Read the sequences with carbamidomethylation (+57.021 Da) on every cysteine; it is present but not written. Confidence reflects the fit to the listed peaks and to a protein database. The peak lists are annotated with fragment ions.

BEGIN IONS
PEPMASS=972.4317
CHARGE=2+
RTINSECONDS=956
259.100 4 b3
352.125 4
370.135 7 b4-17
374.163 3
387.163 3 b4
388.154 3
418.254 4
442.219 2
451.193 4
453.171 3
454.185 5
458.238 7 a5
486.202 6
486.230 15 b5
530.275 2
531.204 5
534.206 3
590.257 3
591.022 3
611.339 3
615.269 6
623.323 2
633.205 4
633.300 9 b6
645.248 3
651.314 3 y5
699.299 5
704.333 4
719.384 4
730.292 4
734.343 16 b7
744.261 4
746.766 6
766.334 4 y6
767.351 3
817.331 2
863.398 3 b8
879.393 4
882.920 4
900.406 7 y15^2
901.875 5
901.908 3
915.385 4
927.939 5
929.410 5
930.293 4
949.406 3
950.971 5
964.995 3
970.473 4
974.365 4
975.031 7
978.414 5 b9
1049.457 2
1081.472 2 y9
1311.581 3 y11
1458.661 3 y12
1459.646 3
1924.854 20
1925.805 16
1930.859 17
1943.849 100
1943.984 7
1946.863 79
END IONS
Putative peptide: SGNQVFTEDSIDSM(+15.99)IER [very strong]
Modifications: oxidation on M14 | Chemical formula: C79H126N22O33S | Theoretical neutral mass: 1942.8578 Da | From protein: Type II and III secretion system protein (Amuc_1638, B2UM14) | Observed mass: 1942.849 Da

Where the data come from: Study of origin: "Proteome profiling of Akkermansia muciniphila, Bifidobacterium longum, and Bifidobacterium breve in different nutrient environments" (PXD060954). The biological source of the sample is Akkermansia muciniphila ATCC BAA-835. Experimental condition: strain: ATCC BAA-835; treatment: monoculture; medium: BHI base medium; material: cell pellet; time: 24 h. Proteins were subjected to digestion with trypsin. MS instrument: timsTOF Pro.